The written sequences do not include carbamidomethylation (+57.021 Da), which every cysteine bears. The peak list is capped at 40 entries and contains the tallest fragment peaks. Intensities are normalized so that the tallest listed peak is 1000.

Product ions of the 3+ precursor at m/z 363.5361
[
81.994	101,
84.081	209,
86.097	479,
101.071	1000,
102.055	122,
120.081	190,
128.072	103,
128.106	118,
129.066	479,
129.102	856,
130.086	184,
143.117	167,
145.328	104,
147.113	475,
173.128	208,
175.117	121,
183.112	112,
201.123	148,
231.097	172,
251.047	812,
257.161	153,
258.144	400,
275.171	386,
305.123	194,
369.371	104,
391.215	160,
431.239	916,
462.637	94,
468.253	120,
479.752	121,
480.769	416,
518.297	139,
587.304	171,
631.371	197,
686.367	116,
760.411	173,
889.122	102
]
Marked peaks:
  101.071 a2+
  431.239 y7++
  129.102 y1-H2O+
  86.097 L/I immonium
  129.066 b2+
  147.113 y1+
  480.769 y8++
  258.144 y2-NH3+
  275.171 y2+
  84.081 K-NH3 immonium
  173.128 VT-CO internal
  631.371 y5+
  130.086 y1-NH3+
  760.411 y6+
  231.097 TE internal
  257.161 y2-H2O+
  201.123 VT internal
  518.297 y4+
  102.055 E immonium
  183.112 VT-H2O internal
Proposed sequence: GAVTEIKDQK
Match confidence: 99%
Chemical formula: C46H81N13O17
Theoretical neutral mass: 1087.5873 Da
Error: -0.8 ppm
Explained intensity: 71%
Backbone bonds with an ion: 7 of 9
Protein's organism: Psylliodes chrysocephalus
Precursor neutral mass: 1087.586 Da

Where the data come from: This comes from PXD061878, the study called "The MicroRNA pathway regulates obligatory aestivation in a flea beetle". Sample species: Psylliodes chrysocephalus. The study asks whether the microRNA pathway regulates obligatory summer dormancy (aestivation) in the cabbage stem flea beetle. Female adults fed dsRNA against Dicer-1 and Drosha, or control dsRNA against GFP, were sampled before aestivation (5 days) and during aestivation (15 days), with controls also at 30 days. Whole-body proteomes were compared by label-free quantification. Sample details: material: whole body, adult females (pool of 4). The proteins were cleaved with trypsin. Instrument: Q Exactive (fragmentation by HCD).